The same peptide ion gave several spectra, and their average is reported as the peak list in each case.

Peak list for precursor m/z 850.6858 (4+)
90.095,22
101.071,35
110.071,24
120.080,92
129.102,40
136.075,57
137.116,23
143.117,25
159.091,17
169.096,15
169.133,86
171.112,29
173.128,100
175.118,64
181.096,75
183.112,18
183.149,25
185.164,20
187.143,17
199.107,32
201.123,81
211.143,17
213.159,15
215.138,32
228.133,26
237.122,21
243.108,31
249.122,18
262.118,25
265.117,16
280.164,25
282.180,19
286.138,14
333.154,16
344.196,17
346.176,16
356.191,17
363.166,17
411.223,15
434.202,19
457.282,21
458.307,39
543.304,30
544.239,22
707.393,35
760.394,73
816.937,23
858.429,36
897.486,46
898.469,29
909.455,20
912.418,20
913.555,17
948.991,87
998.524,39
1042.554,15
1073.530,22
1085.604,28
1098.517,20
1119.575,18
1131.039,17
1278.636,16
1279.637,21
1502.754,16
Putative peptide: ITFNAPTVPVVN(+0.98)NVDVKC(+57.02)ETN(+0.98)GDAIRDALVR
Probability: 70%
Not ruled out: ITFNAPTVPVVNN(+0.98)VDVKC(+57.02)ETN(+0.98)GDAIRDALVR (15%)
The peaks do not settle the modification site.
Organism: Escherichia coli
Matched peaks, taking the likeliest candidate: 120.080: F immonium, 175.118: y1, 187.143: a2, 215.138: b2, 333.154: int. FNA, 344.196: b3-18, 363.166: int. TFN, 411.223: int. PVVN(+0.98), 434.202: int. TFNA, 457.282: y8(2+), 458.307: y4, 543.304: y10(2+), 760.394: y28(4+), 909.455: y16(2+), 913.555: y8, 1073.530: y19(2+), 1085.604: y10, 1131.039: y20(2+), 1278.636: y23(2+)

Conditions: organism=Escherichia coli. The method of fragmentation was HCD.